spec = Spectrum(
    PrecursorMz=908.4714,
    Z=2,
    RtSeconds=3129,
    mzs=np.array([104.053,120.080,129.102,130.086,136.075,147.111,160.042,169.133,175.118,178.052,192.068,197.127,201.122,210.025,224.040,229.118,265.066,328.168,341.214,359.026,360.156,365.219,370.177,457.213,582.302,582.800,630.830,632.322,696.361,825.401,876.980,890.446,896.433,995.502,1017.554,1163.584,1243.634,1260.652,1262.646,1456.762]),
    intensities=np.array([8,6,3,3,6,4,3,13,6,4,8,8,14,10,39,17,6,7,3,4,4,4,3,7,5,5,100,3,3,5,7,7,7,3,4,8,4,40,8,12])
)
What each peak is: {"175.118": "y1 +R", "696.361": "y6", "825.401": "y7 +E", "896.433": "y8 +A", "995.502": "y9 +V", "1163.584": "y11 +PA", "582.302": "y11²⁺", "1260.652": "y12 +P", "630.830": "y12²⁺", "1456.762": "y14 +PV", "229.118": "b2 +DL", "360.156": "b3 +M", "457.213": "b4 +P", "1243.634": "y12-NH3", "201.122": "a2", "169.133": "PV-CO internal", "197.127": "PV internal", "328.168": "MPV internal", "104.053": "Imm-M", "136.075": "Imm-Y", "582.800": "y11²⁺ 13C"}
Ranking:
1. DLMPVPPAVAEYSTGLR: 0.99
Mods: none
Calculated monoisotopic mass: 1814.9237 Da
Mass error: +2.5 ppm
Intensity explained: 69%
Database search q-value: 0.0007
Observed mass: 1814.928 Da

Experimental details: Proteolytic enzyme: trypsin. Tandem mass spectra were obtained on Q Exactive HF.